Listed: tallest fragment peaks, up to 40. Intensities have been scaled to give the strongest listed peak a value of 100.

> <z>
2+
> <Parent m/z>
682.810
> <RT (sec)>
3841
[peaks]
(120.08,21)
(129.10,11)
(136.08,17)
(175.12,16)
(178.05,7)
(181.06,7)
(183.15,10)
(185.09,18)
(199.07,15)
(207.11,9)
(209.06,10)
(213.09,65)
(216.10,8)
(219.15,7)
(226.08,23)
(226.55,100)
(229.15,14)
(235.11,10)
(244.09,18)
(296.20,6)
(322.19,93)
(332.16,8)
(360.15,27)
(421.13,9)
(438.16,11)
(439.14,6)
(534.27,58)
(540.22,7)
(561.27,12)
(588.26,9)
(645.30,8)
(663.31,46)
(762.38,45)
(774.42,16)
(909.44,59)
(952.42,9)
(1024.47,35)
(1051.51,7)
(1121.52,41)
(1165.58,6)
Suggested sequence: ENPDFVEPDFR, 99%
Mods: none | Molecular formula: C61H85N15O21 | Calculated monoisotopic mass: 1363.6044 Da | Intensity explained: 69% | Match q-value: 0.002 | Protein match: Methionine--tRNA ligase (metG, A0ABX5QQR1) | Organism: Fervidobacterium changbaicum | Precursor neutral mass: 1363.605 Da
Labelled peaks: immonium F 120.08, y1 175.12, int PD-CO 185.09, int PD 213.09, a2 216.10, b2-H2O 226.08, b2 244.09, y2 322.19, y5++ 332.16, int PDF 360.15, b4-H2O 438.16, b4-NH3 439.14, y4 534.27, y9++ 561.27, int PDFVE 588.26, y5-H2O 645.30, y5 663.31, y6 762.38, y7 909.44, y8 1024.47, y9 1121.52

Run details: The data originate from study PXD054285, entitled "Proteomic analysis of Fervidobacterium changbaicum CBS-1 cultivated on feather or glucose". The sample derives from Fervidobacterium changbaicum. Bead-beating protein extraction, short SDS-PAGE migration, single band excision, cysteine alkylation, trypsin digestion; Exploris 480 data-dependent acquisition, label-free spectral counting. The sample: strain: CBS-1; genome: CP026721. Proteolysis was carried out with trypsin. Instrument | Orbitrap Exploris 480.